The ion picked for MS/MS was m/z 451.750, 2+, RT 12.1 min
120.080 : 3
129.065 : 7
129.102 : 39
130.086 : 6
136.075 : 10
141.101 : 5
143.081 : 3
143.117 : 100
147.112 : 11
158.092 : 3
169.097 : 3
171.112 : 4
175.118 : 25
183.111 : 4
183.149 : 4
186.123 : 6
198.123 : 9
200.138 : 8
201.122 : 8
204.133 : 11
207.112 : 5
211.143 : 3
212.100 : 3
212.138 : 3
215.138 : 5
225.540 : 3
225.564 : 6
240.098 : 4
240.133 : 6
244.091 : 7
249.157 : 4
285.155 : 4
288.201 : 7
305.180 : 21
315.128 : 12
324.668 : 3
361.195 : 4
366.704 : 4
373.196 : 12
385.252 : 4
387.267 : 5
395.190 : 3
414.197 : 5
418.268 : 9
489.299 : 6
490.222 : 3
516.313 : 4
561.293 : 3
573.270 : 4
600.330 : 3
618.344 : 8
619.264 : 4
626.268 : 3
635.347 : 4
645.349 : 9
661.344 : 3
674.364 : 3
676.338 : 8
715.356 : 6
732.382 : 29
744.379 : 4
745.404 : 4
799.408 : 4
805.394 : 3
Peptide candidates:
1. [Carbamidomethyl]-INEAITGK | good
Modified residues: carbamidomethylation on the N-terminus
Formula: C38H67N11O14
Intensity explained: 57%
Bond coverage: 7 of 7
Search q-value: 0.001
Residues the ladder does not order: none
Peak annotations: y1-H2O at 129.102; y1-NH3 at 130.086; a1 at 143.117; y1 at 147.112; b1 at 171.112; y2-H2O at 186.123; y4-NH3++ at 201.122; y2 at 204.133; int. IT at 215.138; int. NE at 244.091; b2 at 285.155; y3 at 305.180; int. NEA at 315.128; b3 at 414.197; y4 at 418.268; y5 at 489.299; y6-H2O at 600.330; y6 at 618.344; y7-NH3 at 715.356; y7 at 732.382

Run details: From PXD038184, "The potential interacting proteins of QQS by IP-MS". The sample analysed here came from Arabidopsis thaliana. The study looks for proteins that interact with QQS during Arabidopsis pollen development. Anther proteins from wild type and from plants overexpressing tagged QQS (35S:QQS-Flag or 35S:QQS-GFP) at flower stages 12-15 were immunoprecipitated with anti-Flag or GFP-Trap beads and analysed by mass spectrometry. The sample: material: anthers; time: flower stage 12-15; extract: immunoprecipitate. The digesting enzyme was trypsin. Which instrument and fragmentation? LTQ and HCD.